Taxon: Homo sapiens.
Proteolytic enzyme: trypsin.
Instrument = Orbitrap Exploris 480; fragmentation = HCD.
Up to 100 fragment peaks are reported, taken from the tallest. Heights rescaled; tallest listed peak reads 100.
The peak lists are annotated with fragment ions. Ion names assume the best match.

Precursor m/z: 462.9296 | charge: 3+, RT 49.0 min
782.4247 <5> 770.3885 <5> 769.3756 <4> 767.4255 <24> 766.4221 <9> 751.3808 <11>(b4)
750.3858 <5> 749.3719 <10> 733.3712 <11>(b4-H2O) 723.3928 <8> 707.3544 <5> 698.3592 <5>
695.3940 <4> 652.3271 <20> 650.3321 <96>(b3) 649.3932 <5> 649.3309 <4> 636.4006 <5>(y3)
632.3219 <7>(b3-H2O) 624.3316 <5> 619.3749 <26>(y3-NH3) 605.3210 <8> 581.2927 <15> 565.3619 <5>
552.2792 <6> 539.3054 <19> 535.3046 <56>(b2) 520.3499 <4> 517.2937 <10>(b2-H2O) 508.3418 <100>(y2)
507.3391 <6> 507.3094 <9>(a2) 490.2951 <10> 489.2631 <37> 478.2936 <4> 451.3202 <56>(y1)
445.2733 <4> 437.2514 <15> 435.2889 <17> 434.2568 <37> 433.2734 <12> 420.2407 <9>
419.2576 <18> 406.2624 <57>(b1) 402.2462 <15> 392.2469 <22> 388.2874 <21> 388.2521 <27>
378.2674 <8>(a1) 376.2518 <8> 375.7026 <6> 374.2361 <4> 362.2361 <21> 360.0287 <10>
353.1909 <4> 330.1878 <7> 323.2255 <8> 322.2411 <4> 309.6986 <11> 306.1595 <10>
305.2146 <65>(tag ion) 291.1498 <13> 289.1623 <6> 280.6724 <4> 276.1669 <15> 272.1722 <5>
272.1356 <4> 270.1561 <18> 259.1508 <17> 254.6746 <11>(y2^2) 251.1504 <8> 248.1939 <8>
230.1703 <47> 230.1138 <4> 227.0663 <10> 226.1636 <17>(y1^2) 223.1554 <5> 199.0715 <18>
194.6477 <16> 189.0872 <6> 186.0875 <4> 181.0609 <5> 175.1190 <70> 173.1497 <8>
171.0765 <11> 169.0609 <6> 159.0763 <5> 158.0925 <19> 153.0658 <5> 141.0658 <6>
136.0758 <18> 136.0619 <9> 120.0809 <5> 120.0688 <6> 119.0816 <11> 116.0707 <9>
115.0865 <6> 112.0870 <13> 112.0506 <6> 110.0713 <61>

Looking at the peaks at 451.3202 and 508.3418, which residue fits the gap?
Subtraction gives 57.0216, which matches the residue mass of glycine (G) (57.0215).

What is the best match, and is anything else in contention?
(+304.21)-TEDTQGK(+304.21)
Chance of being right: 95%
Likely interfering peptide: (+304.21)-NADSGVHLNR (3+, m/z 462.92): y1 175.1190, y2 289.1623, y3 402.2462, b2 490.2951, y4 539.3054, b3 605.3210, y6 695.3940, b5 749.3719, y7 782.4247